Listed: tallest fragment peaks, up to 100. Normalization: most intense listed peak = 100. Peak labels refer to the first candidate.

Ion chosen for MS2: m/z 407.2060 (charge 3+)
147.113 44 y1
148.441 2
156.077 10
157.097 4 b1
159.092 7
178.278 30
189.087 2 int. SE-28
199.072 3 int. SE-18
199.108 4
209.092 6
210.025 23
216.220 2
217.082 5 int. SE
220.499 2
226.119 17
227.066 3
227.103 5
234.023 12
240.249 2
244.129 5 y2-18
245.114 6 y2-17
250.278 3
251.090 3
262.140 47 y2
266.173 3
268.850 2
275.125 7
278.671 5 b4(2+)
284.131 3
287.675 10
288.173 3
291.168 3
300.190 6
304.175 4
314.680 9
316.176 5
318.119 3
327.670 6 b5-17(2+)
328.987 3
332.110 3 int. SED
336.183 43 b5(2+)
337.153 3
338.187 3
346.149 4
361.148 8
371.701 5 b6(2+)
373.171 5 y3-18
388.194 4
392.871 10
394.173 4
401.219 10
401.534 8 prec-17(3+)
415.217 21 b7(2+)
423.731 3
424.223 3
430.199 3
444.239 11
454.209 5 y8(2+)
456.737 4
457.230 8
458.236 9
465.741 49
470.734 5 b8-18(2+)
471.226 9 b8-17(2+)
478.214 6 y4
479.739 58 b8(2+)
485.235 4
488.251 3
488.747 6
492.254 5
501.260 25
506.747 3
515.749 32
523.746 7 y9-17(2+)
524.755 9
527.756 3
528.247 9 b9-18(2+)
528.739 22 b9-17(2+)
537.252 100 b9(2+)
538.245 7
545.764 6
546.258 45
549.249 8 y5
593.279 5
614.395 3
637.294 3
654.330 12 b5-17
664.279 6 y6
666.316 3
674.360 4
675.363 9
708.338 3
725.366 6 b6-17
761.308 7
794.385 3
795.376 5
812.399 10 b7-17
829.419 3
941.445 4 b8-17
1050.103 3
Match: (carb)-IRSRDASEDK - favoured
Observed mass: 1218.596 Da

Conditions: Organisms in this study: Homo sapiens and Mus musculus. Conditions of this sample: genotype: JMJD5 wild type. enzyme=trypsin. Fragmentation: HCD; instrument: Orbitrap Fusion Lumos.